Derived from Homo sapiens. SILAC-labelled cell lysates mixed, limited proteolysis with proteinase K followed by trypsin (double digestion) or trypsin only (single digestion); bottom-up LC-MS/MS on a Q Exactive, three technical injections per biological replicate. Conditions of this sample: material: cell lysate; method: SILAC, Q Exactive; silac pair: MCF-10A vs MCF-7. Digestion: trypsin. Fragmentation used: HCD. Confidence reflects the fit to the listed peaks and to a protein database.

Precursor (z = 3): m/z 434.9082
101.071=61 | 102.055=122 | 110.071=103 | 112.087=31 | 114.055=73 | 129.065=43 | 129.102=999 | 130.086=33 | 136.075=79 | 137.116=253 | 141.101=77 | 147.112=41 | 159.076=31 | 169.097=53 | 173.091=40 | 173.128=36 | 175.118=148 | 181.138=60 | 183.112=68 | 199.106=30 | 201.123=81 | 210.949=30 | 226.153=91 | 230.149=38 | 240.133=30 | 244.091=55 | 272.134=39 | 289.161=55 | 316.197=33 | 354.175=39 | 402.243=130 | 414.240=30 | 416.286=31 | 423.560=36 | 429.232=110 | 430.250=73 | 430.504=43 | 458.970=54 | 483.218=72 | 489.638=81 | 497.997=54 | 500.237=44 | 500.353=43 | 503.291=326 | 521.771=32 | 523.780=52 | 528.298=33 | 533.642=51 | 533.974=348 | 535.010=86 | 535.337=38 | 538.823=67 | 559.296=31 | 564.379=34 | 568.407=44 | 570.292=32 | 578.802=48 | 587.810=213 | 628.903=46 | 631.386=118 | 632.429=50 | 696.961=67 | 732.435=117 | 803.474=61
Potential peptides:
1. KGANEATKTLNR: confident, 99%
Chemical formula: C53H95N19O19; Calculated monoisotopic mass: 1301.7052 Da; Explained intensity: 33%; Backbone bonds with an ion: 10 of 11; From protein: NHP2-like protein 1 (SNU13, P55769); Protein's organism: Homo sapiens; Residues whose order the peaks leave open: N4-E5
Marked peaks: 102.055 = E immonium; 112.087 = R-NH3 immonium; 169.097 = b2-NH3; 175.118 = y1; 240.133 = b3-NH3; 272.134 = y2-NH3; 289.161 = y2; 316.197 = y5^2+; 354.175 = b4-NH3; 402.243 = y3; 429.232 = prec-NH3^3+; 483.218 = b5-NH3; 503.291 = y4; 523.780 = y9^2+; 559.296 = y10^2+; 578.802 = y11-H2O^2+; 587.810 = y11^2+; 631.386 = y5; 732.435 = y6; 803.474 = y7